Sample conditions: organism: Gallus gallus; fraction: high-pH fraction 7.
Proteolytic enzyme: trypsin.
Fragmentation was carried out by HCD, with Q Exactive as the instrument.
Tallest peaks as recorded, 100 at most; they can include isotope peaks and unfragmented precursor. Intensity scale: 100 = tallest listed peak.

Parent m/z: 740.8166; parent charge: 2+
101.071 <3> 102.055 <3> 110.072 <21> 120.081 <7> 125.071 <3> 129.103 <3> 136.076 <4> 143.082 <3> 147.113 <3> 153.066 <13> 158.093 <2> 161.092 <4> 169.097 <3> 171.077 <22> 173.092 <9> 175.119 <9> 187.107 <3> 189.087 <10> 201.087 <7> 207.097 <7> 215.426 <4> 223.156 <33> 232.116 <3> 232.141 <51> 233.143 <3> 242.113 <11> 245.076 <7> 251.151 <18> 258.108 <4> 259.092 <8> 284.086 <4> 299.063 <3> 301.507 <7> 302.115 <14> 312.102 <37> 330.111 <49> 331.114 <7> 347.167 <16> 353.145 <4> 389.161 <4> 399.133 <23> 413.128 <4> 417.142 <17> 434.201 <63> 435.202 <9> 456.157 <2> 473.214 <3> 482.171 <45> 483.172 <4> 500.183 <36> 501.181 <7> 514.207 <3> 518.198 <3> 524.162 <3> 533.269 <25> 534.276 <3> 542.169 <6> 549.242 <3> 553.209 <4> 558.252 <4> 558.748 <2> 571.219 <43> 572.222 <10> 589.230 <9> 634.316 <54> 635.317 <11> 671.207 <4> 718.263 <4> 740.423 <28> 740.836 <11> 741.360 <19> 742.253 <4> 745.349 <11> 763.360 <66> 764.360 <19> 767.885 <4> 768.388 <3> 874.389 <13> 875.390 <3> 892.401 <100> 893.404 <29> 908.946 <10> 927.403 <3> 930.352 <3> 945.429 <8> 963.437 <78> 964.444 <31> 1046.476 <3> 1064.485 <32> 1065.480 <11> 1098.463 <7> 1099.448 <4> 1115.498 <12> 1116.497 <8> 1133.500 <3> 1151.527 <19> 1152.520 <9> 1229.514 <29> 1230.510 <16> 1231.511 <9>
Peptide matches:
  C[Pyro-carbamidomethyl]SVSTAEETVSDGR (medium)
Precursor neutral mass: 1479.619 Da
Ions assigned:
m/z 175.12: y1
m/z 232.14: y2
m/z 347.17: y3
m/z 434.20: y4
m/z 533.27: y5
m/z 634.32: y6
m/z 763.36: y7
m/z 892.40: y8
m/z 963.44: y9
m/z 1064.49: y10
m/z 1151.53: y11
m/z 330.11: b3
m/z 417.14: b4
m/z 518.20: b5
m/z 589.23: b6
m/z 718.26: b7
m/z 158.09: y1-NH3
m/z 745.35: y7-H2O
m/z 874.39: y8-H2O
m/z 945.43: y9-H2O
m/z 473.21: y9-H2O^2+
m/z 1046.48: y10-H2O
m/z 1133.50: y11-H2O
m/z 312.10: b3-H2O
m/z 399.13: b4-H2O
m/z 500.18: b5-H2O
m/z 571.22: b6-H2O
m/z 930.35: b9-H2O
m/z 302.12: a3
m/z 161.09: internal-ST-CO
m/z 169.10: internal-SV-H2O
m/z 171.08: internal-ST-H2O
m/z 173.09: internal-TA
m/z 187.11: internal-SV
m/z 189.09: internal-ST
m/z 201.09: internal-AE
m/z 259.09: internal-EE
m/z 102.06: imm E
m/z 233.14: y2 13C
m/z 331.11: b3 13C
m/z 435.20: y4 13C
m/z 534.28: y5 13C
m/z 572.22: b6-H2O 13C
m/z 635.32: y6 13C
m/z 764.36: y7 13C
m/z 875.39: y8-H2O 13C
m/z 893.40: y8 13C
m/z 964.44: y9 13C
m/z 1065.48: y10 13C